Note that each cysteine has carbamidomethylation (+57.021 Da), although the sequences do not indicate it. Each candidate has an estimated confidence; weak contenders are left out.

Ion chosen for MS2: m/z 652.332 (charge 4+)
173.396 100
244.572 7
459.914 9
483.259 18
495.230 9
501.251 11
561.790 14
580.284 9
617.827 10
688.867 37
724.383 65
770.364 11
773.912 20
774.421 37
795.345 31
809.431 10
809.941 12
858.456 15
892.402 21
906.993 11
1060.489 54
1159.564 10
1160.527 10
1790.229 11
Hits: {"[Gln->pyro-Glu]-QFNGVHEPPAVAAALHTLSHWNAR": 0.90}
Modifications: cyclisation to pyroglutamate on the N-terminus
Formula: C118H172N36O32
Cleavages seen: 8 of 23
Protein: Acyl-homoserine lactone acylase QuiP (quiP, A0A0D8FX35)
Protein positions: 588-611
Order not fixed by the main ion series: Q1-E7, L15-L18, S19-R24
Peak assignments:
y13 3+ 483.259
b9 2+ 495.230
b11 2+ 580.284
y10 2+ 617.827
y12 2+ 688.867
y13 2+ 724.383
y6 770.364
y14 2+ 773.912
y14 2+ 13C 774.421
b7 795.345
y15 2+ 809.431
b8 892.402
b10 1060.489
b11 1159.564

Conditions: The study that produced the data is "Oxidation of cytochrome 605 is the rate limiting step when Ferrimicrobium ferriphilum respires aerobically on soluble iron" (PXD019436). The sample is from Ferrimicrobium acidiphilum DSM 19497. Sample details: run type: fraction series; strain: DSM 19497; material: cells; fraction: basic reverse phase fraction 06. The digesting enzyme was trypsin. MS2 spectra: HCD, acquired on Orbitrap Fusion.